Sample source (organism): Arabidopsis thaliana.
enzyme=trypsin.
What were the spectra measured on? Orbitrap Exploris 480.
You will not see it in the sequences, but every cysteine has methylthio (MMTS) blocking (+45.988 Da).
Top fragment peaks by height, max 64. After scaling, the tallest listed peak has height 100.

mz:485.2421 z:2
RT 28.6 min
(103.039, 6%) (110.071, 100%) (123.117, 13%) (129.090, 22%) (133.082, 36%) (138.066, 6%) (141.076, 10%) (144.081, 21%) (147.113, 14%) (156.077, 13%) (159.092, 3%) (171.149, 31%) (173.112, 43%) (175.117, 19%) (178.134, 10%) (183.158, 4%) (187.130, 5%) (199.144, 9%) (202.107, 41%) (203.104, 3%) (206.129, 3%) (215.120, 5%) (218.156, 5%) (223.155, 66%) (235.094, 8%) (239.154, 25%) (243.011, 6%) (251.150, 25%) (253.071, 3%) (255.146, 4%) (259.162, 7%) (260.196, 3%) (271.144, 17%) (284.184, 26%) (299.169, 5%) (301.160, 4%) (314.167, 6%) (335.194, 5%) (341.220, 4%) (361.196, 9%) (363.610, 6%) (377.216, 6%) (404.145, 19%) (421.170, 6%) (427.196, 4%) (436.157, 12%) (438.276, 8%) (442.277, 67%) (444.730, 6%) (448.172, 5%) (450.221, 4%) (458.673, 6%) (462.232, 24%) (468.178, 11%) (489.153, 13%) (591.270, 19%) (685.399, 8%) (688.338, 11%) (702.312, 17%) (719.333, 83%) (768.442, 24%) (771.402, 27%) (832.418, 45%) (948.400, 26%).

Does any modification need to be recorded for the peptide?
No modification to report.

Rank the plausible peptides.
HIQGLPCR - secure, 99%

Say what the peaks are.
imm H 110.071
y1 175.117
a2 223.155
b2 251.150
internal IQG 299.169
b3-H2O 361.196
y3-NH3 404.145
y3 421.170
y5 591.270
y6-NH3 702.312
y6 719.333
y7 832.418